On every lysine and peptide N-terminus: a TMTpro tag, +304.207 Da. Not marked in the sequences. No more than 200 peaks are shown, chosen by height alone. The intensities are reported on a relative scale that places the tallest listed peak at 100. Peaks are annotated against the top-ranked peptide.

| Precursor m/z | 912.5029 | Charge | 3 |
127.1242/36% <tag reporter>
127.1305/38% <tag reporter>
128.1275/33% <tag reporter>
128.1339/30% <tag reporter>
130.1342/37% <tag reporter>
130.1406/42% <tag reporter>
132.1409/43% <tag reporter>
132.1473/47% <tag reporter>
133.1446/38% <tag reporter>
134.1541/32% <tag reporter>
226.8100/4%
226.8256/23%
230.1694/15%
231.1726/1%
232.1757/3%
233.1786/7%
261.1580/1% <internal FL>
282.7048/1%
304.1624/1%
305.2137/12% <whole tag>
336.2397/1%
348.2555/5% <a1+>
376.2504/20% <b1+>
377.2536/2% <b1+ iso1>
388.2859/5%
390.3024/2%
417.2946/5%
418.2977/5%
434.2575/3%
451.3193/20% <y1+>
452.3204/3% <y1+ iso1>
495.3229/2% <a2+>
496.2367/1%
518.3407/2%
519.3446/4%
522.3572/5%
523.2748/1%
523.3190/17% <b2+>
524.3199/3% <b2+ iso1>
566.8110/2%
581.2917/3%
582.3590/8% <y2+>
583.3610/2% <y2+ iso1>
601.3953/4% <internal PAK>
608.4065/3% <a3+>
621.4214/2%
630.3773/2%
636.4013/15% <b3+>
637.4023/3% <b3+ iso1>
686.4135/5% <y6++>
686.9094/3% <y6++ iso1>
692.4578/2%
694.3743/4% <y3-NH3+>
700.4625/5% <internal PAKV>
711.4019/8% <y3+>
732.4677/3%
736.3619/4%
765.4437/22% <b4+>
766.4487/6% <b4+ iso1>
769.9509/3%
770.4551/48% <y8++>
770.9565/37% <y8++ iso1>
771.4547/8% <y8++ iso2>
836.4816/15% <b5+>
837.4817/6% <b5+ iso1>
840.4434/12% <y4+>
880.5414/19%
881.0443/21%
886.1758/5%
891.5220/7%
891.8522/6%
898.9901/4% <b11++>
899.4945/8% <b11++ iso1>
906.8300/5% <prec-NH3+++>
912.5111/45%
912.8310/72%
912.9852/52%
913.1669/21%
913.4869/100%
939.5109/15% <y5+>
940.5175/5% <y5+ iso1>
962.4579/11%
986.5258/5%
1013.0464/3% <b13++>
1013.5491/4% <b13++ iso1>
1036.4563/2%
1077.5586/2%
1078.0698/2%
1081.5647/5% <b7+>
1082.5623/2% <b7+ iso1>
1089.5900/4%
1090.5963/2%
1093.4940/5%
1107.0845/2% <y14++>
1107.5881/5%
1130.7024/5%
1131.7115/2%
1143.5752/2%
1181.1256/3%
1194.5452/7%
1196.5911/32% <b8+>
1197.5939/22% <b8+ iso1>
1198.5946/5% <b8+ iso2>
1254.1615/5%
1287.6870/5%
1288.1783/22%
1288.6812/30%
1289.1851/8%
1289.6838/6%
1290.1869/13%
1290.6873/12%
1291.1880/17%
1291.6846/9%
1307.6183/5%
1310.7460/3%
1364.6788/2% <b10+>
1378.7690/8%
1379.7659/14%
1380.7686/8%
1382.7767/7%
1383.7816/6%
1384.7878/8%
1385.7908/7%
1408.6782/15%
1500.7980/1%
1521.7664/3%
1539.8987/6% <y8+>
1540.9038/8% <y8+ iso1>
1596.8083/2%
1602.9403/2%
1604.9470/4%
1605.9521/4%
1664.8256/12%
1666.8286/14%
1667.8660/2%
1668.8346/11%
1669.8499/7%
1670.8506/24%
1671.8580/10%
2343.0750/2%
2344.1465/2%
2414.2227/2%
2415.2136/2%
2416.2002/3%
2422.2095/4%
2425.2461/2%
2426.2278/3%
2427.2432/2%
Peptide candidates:
#1 AFLEAMNDPAKVEEMK, very high
Formula: C103[13C]21H202N22[15N]6O35S2
Theoretical neutral mass: 2734.4855 Da
Error: +0.5 ppm
Explained intensity: 49%
Backbone bonds with an ion: 13 of 15
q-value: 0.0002
Protein: Penicillin-binding protein 1A (mrcA, Q6MRC8)
Residues: 705-720
Protein's organism: Bdellovibrio bacteriovorus
Residues whose order the peaks leave open: M6-N7, P9-A10
Further peaks fit a co-eluting peptide: LTLTMPETMSIER, charge 2, m/z 913.49; its peaks: y2+ 304.1624, b2+ 519.3446, y6+ 736.3619, y8+ 962.4579, y9+ 1093.4940, y10+ 1194.5452, y12+ 1408.6782

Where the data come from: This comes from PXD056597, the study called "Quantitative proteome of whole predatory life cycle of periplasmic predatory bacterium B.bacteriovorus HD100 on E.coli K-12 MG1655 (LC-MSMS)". Species: Bdellovibrio bacteriovorus HD100. Sample details: strain: HD100 and K-12 MG1655; material: cell pellet; genotype: wild type; medium: Ca/HEPES buffer. enzyme=trypsin. Data acquired on Orbitrap Fusion Lumos.